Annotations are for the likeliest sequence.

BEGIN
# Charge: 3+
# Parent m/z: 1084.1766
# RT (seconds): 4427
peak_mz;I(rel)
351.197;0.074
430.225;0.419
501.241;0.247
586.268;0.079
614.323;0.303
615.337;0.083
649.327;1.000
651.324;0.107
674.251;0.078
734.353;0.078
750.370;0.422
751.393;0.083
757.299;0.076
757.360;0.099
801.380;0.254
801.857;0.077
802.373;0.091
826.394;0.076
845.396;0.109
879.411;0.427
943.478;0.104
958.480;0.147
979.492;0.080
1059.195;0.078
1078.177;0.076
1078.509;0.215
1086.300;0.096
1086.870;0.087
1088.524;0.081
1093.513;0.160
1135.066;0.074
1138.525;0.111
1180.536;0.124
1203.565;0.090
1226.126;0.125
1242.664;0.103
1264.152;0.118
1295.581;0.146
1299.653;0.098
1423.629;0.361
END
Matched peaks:
351.197,y_3 +FGK
649.327,y_6 +PSN
750.370,y_7 +T
879.411,y_8 +E
1093.513,y_10 +DV
1180.536,y_11 +S
1295.581,y_12 +D
1423.629,y_14 +GA
1203.565,y_23^2
501.241,b_4
614.323,b_5 +L
845.396,b_7 +C[Carbamidomethyl]A
958.480,b_8 +L
1138.525,y_22-NH3^2
1078.177,prec-H2O^3
1078.509,prec-NH3^3
Putative peptide: LC[Carbamidomethyl]QVLC[Carbamidomethyl]ALGNQLC[Carbamidomethyl]ALLGADSDVETPSNFGK
How sure: 0.90
Chemical formula: C137H224N38O47S3; Precursor error: -11.9 ppm; Intensity explained: 60%; Cleavages seen: 12 of 29; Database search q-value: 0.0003; Protein: Exportin-5 (XPO5, Q9HAV4); Position in protein: 322-351; Species: Homo sapiens; Neutral mass: 3249.508 Da

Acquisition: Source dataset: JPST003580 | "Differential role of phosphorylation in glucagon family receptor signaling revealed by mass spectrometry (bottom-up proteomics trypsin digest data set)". The sample under study is from Homo sapiens. Sample details: strain: FreeStyle 293-F; material: cells; treatment: GIP (1-42); dose: 1 µM; time: 10 min. Protein digestion was performed with trypsin.